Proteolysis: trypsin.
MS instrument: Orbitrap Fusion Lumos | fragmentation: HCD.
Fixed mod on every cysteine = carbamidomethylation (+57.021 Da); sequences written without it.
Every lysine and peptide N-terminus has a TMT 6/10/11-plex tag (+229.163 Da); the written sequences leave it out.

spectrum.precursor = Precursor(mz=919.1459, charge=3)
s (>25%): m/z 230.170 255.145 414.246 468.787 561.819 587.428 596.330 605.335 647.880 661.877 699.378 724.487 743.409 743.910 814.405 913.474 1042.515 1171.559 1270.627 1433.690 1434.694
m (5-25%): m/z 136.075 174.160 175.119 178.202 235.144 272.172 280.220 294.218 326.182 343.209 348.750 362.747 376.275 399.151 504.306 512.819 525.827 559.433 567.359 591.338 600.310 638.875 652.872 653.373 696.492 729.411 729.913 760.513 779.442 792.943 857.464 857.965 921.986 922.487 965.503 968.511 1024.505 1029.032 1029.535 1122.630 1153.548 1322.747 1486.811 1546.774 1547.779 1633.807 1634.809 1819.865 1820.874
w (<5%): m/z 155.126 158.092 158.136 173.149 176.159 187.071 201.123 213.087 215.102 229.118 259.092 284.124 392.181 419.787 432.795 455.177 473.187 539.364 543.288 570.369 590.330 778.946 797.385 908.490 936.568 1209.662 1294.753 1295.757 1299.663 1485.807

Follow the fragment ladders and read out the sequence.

A neutral mass of 2754.416 Da follows from the precursor at m/z 919.1459 with charge 3+.

y ladder from the C-terminus, baseline water + proton = 19.018:
y1 175.119: +156.101 = R
y2 272.172: +97.053 = P
y3 343.209: +71.037 = A
y4 414.246: +71.037 = A
y5 543.288: +129.042 = E
y6 600.310: +57.022 = G
y7 699.378: +99.068 = V
y8 814.405: +115.027 = D
y9 913.474: +99.069 = V
y10 1042.515: +129.041 = E
y11 1171.559: +129.044 = E
y12 1270.627: +99.068 = V
y13 1433.690: +163.063 = Y
y14 1546.774: +113.084 = L/I
y15 1633.807: +87.033 = S
y17 1819.865: +186.058 = a gap (could be A + D, or E + G, in either order)
Difference between MH+ and the last y ion: 935.56 = unidentified residues

b ions in order from the N-terminus, measured from a proton (1.007):
b1 587.428: +586.421 = K(+229.16) with the terminal +229.16
b2 724.487: +137.059 = H
b4 936.568: +212.081 = a gap (could be D + P, in either order)
b ion 1122.630: +186.062 = a gap (could be W, or A + D, or E + G, in either order)
b ion 1209.662: +87.032 = S
b ion 1322.747: +113.085 = L/I
b ion 1485.807: +163.060 = Y

These singly charged ions give only part of the sequence: KH<212.081><186.062>SLYVEEVDVGEAAPR. Leu and Ile weigh the same, so both are written L.

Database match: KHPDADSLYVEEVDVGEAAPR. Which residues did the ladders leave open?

PD accounts for the 212.081 gap (calc. 212.080).
AD accounts for the 186.062 gap (calc. 186.064).
The peptide's calculated mass is 2754.423 Da.

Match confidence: secure, 99%
Fragment matches: immonium Y = 136.075, y1-NH3 = 158.092, y1 = 175.119, internal-DA = 187.071, internal-SL = 201.123, internal-PD = 213.087, internal-VD = 215.102, internal-VE = 229.118, whole tag = 230.170, y2-NH3 = 255.145, internal-EE = 259.092, y2 = 272.172, internal-PDA = 284.124, b1++ = 294.218, y3-NH3 = 326.182, y3 = 343.209, b2++ = 362.747, internal-YVE = 392.181, internal-PDAD = 399.151, y4 = 414.246, b4++ = 468.787, internal-EEVD = 473.187, b5++ = 504.306, y5 = 543.288, a1 = 559.433, b6++ = 561.819, b1 = 587.428, b7-H2O++ = 596.330, y6 = 600.310, b7++ = 605.335, b8-H2O++ = 652.872, b8-H2O++ isotope = 653.373, b8++ = 661.877, a2 = 696.492, y7 = 699.378, b2 = 724.487, b9++ = 743.409, b9++ isotope = 743.910, b10++ = 792.943, y8-NH3 = 797.385, y8 = 814.405, b11++ = 857.464, b11++ isotope = 857.965, y9 = 913.474, b12++ = 921.986, b4 = 936.568, y10-H2O = 1024.505, b14++ = 1029.032, y10 = 1042.515, b6 = 1122.630, y11-H2O = 1153.548, y11 = 1171.559, b7 = 1209.662, y12 = 1270.627, a8 = 1294.753, a8 isotope = 1295.757, b8 = 1322.747, y13 = 1433.690, y13 isotope = 1434.694, b9 = 1485.807, b9 isotope = 1486.811, y14 = 1546.774, y14 isotope = 1547.779, y15 = 1633.807, y15 isotope = 1634.809, y17 = 1819.865, y17 isotope = 1820.874